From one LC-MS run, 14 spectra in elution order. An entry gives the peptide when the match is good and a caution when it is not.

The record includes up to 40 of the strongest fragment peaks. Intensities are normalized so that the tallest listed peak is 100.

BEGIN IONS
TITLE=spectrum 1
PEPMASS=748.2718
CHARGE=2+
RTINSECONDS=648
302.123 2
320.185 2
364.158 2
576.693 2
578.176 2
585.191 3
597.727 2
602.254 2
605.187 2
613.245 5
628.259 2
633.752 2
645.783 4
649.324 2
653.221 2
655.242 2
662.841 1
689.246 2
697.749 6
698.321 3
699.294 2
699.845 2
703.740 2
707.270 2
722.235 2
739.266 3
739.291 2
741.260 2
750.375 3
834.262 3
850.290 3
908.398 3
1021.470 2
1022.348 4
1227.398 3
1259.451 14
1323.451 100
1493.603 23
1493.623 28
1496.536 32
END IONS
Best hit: TAPGM(+15.99)GDQSGC(+57.02)Y(+79.97)R
Conf.: likely
Other possibilities: TAPGM(+15.99)GDQS(+79.97)GC(+57.02)YR [unlikely]
Fragment annotation under the best match: 578.176 y3; 585.191 y9^2; 605.187 y10-NH3^2; 653.221 y11-H2O^2; 697.749 y12^2; 722.235 y5; 739.266 parent-H2O^2; 850.290 y6; 1022.348 y8; 1259.451 y11-CH4SO; 1323.451 y11

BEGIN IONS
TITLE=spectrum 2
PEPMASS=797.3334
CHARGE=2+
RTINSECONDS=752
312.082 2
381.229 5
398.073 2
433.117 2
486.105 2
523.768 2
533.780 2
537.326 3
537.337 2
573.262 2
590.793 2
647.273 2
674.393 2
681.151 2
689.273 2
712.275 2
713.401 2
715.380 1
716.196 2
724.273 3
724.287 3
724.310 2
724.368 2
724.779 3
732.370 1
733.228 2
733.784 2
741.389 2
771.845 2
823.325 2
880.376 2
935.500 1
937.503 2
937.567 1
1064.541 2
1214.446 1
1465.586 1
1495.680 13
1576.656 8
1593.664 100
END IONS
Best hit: GNY(+79.97)DEGFGHRPHK
Conf.: probable
Theoretical neutral mass: 1592.6522 Da
Precursor mass error: +0.1 ppm
Share of listed intensity explained: 63%
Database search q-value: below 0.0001
Stretches of unproven order: G1-D4, F7-G8, P11-H12
Fragment annotation: 381.229 y3; 398.073 b3-NH3; 523.768 y9-H2O^2; 537.326 y4; 674.393 y5; 716.196 b6; 724.287 b12^2; 935.500 y8; 1064.541 y9; 1593.664 parent

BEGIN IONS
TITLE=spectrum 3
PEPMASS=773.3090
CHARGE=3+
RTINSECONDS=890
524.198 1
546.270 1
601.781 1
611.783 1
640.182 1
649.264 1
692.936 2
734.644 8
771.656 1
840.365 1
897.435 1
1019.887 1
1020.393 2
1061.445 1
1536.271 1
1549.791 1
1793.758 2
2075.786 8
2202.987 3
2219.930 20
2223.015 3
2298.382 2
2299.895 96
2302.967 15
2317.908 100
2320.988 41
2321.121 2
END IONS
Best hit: EIS(+79.97)DDEAEEEKGEKEEEDK
Conf.: probable
Theoretical neutral mass: 2316.9006 Da
Precursor mass error: +2.0 ppm
Share of listed intensity explained: 37%
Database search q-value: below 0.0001
Stretches of unproven order: E1-I2, S3-D4, E6-E10, K11-K14, E15-K19
Fragment annotation: 546.270 y9^2; 601.781 y10-H2O^2; 640.182 b5; 649.264 y5; 1019.887 b17-H2O^2; 1020.393 b17-NH3^2; 1793.758 y15; 2075.786 y17; 2317.908 parent

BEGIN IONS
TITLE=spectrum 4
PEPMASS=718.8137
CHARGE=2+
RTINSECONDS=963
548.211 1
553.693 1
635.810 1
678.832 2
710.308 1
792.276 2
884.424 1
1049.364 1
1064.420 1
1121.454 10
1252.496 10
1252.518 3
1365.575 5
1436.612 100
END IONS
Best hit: AIMGSGKEDY(+79.97)TGK
Conf.: confident
Theoretical neutral mass: 1435.6054 Da
Precursor mass error: +5.1 ppm
Share of listed intensity explained: 94%
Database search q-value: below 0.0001
Stretches of unproven order: S5-K7, E8-D9, Y10-K13
Fragment annotation: 548.211 y4; 710.308 parent-NH3^2; 792.276 y6; 1064.420 y9; 1121.454 y10; 1252.496 y11; 1365.575 y12; 1436.612 parent

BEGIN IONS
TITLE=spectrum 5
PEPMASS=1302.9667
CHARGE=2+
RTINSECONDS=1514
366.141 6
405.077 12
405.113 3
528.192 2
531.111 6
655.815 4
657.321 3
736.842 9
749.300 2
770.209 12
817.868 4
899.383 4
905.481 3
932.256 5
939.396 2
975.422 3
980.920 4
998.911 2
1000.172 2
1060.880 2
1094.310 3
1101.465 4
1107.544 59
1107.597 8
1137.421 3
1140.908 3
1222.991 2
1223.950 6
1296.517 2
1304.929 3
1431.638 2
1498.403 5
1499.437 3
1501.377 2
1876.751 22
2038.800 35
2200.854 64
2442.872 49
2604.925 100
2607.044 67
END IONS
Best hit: EC(+57.02)DHS(+79.97)QTDS(+79.97)LEDEEIEAFYK
Conf.: unlikely
Other possibilities: EC(+57.02)DHS(+79.97)QT(+79.97)DSLEDEEIEAFYK [unlikely]; EC(+57.02)DHSQT(+79.97)DS(+79.97)LEDEEIEAFYK [unlikely]
Fragment annotation under the best match: 405.113 b3; 657.321 y5; 2200.854 y17; 2604.925 parent

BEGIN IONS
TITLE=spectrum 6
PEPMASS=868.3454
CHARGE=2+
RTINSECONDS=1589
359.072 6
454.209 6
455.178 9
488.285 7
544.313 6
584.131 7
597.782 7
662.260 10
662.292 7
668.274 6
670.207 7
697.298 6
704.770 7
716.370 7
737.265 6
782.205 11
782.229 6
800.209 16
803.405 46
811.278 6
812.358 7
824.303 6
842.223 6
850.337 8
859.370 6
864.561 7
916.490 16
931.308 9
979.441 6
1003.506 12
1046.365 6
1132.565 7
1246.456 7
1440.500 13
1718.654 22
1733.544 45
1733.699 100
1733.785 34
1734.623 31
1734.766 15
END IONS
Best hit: C(+57.02)QNIY(+79.97)LTTGYAGS(+79.97)K
Conf.: unlikely
Other possibilities: C(+57.02)QNIYLT(+79.97)TGY(+79.97)AGSK [unlikely]; C(+57.02)QNIYLT(+79.97)TGYAGS(+79.97)K [unlikely]; C(+57.02)QNIYLTTGY(+79.97)AGS(+79.97)K [unlikely]
Fragment annotation under the best match: 662.260 y6

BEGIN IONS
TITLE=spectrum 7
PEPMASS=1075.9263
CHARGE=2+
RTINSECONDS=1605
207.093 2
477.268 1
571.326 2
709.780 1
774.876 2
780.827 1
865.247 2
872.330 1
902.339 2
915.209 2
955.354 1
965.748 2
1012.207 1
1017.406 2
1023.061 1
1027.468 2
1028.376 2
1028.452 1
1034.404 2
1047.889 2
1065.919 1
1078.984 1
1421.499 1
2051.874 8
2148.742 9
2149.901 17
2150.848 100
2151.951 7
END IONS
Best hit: TAQDPGIS(+79.97)PSQSLC(+57.02)AES(+79.97)SR
Conf.: unlikely
Other possibilities: TAQDPGIS(+79.97)PSQSLC(+57.02)AESS(+79.97)R [unlikely]; T(+79.97)AQDPGISPSQSLC(+57.02)AESS(+79.97)R [unlikely]; T(+79.97)AQDPGISPSQSLC(+57.02)AES(+79.97)SR [unlikely]
Fragment annotation under the best match: 902.339 y7; 1017.406 b10-NH3; 1034.404 b10; 2150.848 parent

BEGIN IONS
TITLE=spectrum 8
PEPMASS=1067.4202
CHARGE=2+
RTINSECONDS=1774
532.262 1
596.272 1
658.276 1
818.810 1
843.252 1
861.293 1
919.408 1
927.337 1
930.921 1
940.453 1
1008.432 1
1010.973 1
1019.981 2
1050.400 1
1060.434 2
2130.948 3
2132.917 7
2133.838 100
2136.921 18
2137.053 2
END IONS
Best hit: LEYNY(+79.97)NSHNVY(+79.97)IMADK
Conf.: unlikely
Other possibilities: LEYNYNS(+79.97)HNVY(+79.97)IMADK [unlikely]; LEY(+79.97)NYNSHNVY(+79.97)IMADK [unlikely]
Fragment annotation under the best match: 919.408 y7; 2133.838 parent

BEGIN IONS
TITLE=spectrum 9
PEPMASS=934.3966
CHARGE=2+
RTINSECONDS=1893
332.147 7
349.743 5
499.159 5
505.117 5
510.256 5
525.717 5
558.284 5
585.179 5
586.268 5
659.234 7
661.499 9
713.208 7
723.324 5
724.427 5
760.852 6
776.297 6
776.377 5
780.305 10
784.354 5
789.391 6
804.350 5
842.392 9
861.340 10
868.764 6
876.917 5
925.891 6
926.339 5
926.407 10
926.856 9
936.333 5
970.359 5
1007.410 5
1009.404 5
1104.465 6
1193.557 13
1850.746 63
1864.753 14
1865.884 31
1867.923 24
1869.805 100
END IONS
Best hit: C(+57.02)TY(+79.97)AVGNHDFIEAYK
Conf.: likely
Other possibilities: C(+57.02)T(+79.97)YAVGNHDFIEAYK [unlikely]
Fragment annotation under the best match: 505.117 b3; 510.256 y4; 861.340 b14^2; 925.891 parent-NH3^2; 1193.557 y10

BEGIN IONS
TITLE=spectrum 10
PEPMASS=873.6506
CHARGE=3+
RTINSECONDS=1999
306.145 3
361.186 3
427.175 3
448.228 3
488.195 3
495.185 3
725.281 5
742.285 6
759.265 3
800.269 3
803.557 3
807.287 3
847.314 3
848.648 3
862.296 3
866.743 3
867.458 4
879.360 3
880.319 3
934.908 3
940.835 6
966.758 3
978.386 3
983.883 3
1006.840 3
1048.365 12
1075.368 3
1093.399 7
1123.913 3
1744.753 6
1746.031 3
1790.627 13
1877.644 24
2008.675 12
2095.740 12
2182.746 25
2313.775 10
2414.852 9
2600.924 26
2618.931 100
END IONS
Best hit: FGTMSSMSGADDTVY(+79.97)MEY(+79.97)HSSR
Conf.: likely
Other possibilities: FGTMSSMSGADDTVY(+79.97)MEYHS(+79.97)SR [unlikely]; FGTMSSMSGADDTVY(+79.97)MEYHSS(+79.97)R [unlikely]
Fragment annotation under the best match: 306.145 b3; 495.185 y7^2; 742.285 b7; 1048.365 y17^2; 1790.627 y14; 1877.644 y15; 2008.675 y16; 2095.740 y17; 2182.746 y18; 2313.775 y19; 2414.852 y20; 2618.931 parent

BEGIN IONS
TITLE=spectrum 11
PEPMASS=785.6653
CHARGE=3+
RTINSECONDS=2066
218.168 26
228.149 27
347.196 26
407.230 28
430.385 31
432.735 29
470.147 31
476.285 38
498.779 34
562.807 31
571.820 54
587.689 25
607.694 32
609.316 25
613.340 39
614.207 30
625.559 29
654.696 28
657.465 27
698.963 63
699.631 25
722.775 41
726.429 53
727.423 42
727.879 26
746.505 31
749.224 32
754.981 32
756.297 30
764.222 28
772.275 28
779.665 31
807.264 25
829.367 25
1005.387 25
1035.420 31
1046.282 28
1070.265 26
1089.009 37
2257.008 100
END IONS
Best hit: RASQGLLSS(+79.97)IENSES(+79.97)DSSEAK
Conf.: unlikely
Other possibilities: RASQGLLSS(+79.97)IENS(+79.97)ESDSSEAK [unlikely]; RASQGLLSS(+79.97)IENSESDS(+79.97)SEAK [unlikely]; RASQGLLS(+79.97)SIENSES(+79.97)DSSEAK [unlikely]
Fragment annotation under the best match: 228.149 b2; 347.196 y3; 407.230 b8^2; 562.807 b11-H3PO4^2; 613.340 b6; 722.775 y13-H3PO4^2; 726.429 b7; 727.879 b14-H3PO4^2; 779.665 parent-H2O^3; 1035.420 y10-H3PO4

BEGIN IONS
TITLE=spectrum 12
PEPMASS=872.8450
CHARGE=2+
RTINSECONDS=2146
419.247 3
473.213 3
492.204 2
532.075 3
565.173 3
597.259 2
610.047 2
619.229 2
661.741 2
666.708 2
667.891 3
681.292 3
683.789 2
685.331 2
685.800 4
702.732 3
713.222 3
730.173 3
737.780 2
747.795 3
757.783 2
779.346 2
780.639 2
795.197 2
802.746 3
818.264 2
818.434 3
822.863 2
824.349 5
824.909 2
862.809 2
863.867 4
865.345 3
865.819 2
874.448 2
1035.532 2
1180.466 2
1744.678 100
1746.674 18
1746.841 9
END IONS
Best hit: HQSY(+79.97)DIENLY(+79.97)FR
Conf.: possible
Other possibilities: HQS(+79.97)YDIENLY(+79.97)FR [unlikely]
Fragment annotation under the best match: 1180.466 b9; 1744.678 parent

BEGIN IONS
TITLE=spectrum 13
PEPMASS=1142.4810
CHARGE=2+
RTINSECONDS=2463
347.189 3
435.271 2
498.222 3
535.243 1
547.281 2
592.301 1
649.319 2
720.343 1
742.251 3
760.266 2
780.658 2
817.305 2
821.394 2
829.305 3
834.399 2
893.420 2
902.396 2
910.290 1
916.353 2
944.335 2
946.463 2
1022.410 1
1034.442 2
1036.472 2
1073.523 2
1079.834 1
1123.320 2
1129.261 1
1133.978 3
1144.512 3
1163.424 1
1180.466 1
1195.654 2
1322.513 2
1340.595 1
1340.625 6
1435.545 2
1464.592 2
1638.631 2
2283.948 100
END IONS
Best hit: ESEGLY(+79.97)GQPGDETYQDIFR
Conf.: possible
Fragment annotation: 435.271 y3; 498.222 b5-H2O; 944.335 b8; 1034.442 y17^2; 1133.978 parent-NH3^2; 1340.625 y11; 2283.948 parent

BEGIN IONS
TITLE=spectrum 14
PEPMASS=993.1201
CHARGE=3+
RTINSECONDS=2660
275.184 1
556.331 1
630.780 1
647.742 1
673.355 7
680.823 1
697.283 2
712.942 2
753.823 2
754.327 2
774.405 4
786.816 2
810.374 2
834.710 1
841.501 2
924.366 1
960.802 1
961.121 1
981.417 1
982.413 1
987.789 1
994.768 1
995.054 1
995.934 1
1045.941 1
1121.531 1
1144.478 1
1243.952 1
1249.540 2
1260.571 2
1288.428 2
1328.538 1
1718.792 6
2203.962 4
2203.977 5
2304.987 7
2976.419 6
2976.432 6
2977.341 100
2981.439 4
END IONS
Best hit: KKPEDS(+79.97)PSDDDVLIVY(+79.97)ELTPTAEQK
Conf.: likely
Other possibilities: KKPEDSPS(+79.97)DDDVLIVY(+79.97)ELTPTAEQK [unlikely]
Fragment annotation under the best match: 647.742 b11^2; 673.355 y6; 697.283 b12^2; 753.823 b13^2; 754.327 b13^2+i; 774.405 y7; 810.374 b14^2; 981.417 b16^2; 1045.941 b17^2; 1144.478 b19-NH3^2; 1718.792 b15; 2203.962 b18; 2304.987 b19; 2977.341 parent

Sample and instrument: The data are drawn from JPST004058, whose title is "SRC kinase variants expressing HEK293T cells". The material is from Homo sapiens. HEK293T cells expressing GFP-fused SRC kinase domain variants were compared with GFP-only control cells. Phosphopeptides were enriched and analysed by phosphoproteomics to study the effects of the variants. The sample: strain: HEK293T; material: cell lysate; extract: TiO2 phosphopeptide enrichment. Digestion enzyme: trypsin.